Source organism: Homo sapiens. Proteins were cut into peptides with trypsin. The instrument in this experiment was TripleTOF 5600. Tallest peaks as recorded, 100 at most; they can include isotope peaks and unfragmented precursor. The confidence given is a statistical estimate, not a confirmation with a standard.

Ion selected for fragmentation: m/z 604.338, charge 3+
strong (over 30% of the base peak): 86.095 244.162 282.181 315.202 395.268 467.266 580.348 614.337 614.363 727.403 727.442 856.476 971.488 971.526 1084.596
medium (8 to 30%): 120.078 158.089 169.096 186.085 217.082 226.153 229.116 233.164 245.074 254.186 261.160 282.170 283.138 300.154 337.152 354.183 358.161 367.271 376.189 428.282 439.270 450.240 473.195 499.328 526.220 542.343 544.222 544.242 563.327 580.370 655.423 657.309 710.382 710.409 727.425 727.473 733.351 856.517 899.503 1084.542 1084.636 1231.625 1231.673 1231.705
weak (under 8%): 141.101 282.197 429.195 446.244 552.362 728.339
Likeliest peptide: NAPAIIFIDELDAIAPK (99%)
Chemical formula: C84H135N19O25
Matched intensity: 68%
Measured neutral mass: 1809.992 Da
Residues the ladder does not order: N1-A2, P16-K17
Matched peaks: 244.162 y(2), 315.202 y(3), 727.442 y(7), 614.363 y(6), 86.095 imm. L/I, 467.266 b(5), 282.181 int PAI, 971.488 y(9), 580.348 b(6), 727.403 b(7), 1084.596 y(10), 856.476 y(8), 395.268 int PAII, 169.096 int AP, 120.078 imm. F, 499.328 y(5), 354.183 b(4), 1231.673 y(11), 450.240 b(5)-NH3, 376.189 int FID, 158.089 a(2), 233.164 int IF-CO, 186.085 b(2), 563.327 b(6)-NH3, 300.154 int LDA, 261.160 int IF, 226.153 y(2)-H2O, 358.161 int IDE, 439.270 a(5), 428.282 y(4), 710.409 y(7)-NH3, 710.382 b(7)-NH3, 337.152 b(4)-NH3, 283.138 b(3), 655.423 int PAIIFI, 141.101 int AP-CO